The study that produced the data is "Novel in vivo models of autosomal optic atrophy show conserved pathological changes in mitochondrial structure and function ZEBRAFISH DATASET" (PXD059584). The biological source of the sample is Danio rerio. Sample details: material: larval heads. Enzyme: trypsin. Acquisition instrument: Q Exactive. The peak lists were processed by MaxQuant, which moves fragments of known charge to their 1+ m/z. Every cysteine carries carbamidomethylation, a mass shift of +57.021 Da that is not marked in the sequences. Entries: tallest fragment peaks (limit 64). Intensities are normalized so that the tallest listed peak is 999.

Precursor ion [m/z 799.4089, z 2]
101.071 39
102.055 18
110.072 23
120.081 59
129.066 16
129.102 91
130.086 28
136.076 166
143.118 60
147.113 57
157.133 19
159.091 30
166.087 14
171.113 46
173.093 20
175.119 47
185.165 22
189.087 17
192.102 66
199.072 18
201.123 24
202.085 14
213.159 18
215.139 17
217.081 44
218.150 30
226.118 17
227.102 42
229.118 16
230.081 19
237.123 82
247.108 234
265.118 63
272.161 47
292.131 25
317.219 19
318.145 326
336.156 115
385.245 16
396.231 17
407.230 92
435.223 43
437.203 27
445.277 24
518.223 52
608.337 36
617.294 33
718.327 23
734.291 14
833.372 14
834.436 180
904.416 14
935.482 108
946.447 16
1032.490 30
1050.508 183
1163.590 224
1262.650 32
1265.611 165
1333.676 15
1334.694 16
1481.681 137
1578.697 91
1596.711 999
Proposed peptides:
1) YTAVLDTPEYQVAK, probability 99%
Elemental formula: C73H112N16O24; Precursor mass error: -0.2 ppm; Matched intensity: 58%; Bonds covered: 11 of 13; Precursor neutral mass: 1596.803 Da; Order not fixed by the main ion series: Y1-T2, P8-E9
Explained peaks: imm(Q) at 101.071, imm(E) at 102.055, y1-H2O at 129.102, y1-NH3 at 130.086, imm(Y) at 136.076, internal-AV-CO at 143.118, y1 at 147.113, internal-AV at 171.113, internal-TA at 173.093, internal-VL-CO at 185.165, internal-DT-CO at 189.087, internal-DT-H2O at 199.072, y2-NH3 at 201.123, internal-VL at 213.159, internal-DT at 217.081, y2 at 218.150, internal-PE at 227.102, internal-LD at 229.118, a2 at 237.123, b2-H2O at 247.108, b2 at 265.118, internal-TAV at 272.161, internal-YQ at 292.131, y3 at 317.219, b3-H2O at 318.145, b3 at 336.156, internal-TAVL at 385.245, a4 at 407.230, b4 at 435.223, y4 at 445.277, internal-PEYQ at 518.223, y5 at 608.337, internal-PEYQV at 617.294, y7 at 834.436, y8 at 935.482, y9-H2O at 1032.490, y9 at 1050.508, y10 at 1163.590